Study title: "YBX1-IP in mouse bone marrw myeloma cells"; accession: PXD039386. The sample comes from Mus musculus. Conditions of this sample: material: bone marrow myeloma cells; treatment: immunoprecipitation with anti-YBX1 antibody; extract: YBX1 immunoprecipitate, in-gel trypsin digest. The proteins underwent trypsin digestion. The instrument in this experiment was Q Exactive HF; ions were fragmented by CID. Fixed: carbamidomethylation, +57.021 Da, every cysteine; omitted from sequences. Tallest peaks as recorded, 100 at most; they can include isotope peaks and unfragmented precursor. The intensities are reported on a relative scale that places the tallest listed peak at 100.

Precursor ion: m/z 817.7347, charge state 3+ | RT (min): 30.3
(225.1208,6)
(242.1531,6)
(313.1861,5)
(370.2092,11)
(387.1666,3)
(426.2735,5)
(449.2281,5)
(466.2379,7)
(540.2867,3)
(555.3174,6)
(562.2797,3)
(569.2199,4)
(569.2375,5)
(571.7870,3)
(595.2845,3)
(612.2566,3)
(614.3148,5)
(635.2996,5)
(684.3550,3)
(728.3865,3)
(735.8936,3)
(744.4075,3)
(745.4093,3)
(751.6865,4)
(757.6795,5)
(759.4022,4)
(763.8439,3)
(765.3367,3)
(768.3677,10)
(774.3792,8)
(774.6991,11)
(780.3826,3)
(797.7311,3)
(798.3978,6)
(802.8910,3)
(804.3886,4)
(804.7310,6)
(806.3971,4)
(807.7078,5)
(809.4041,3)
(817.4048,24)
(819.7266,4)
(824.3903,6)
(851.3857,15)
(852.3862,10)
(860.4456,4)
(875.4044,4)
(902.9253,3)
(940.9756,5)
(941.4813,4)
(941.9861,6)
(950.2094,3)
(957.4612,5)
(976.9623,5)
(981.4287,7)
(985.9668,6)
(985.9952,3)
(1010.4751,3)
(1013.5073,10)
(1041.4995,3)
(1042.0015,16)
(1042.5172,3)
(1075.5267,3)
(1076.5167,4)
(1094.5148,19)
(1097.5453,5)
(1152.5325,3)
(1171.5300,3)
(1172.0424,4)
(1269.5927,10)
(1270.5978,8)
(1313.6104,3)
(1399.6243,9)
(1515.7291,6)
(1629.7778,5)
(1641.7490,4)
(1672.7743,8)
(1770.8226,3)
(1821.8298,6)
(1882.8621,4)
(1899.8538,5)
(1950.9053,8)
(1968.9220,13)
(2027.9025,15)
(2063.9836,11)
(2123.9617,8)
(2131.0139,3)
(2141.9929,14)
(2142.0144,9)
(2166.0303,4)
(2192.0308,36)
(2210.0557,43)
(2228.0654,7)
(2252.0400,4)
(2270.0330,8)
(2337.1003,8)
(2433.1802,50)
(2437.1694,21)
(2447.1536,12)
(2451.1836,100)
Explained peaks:
466.2379  y3
595.2845  y4
981.4287  y7
1094.5148  y8
1821.8298  y14
1968.9220  y15
1041.4995  y16++
2210.0557  y17
242.1531  b2
370.2092  b3
744.4075  b6
735.8936  b12++
1076.5167  y8-H2O
1950.9053  y15-H2O
2063.9836  y16-H2O
2192.0308  y17-H2O
225.1208  b2-NH3
2131.0139  b17-H2O
2451.1836  precursor
745.4093  b6 isotope
Possible sequences: {"LQQLFNHT[Dehydrated]M[Oxidation]FVLEQEEYQR": "85%", "something else": "15%"}
Calculated monoisotopic mass: 2450.1689 Da | Precursor error: +5.5 ppm | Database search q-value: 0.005 | Species: Mus musculus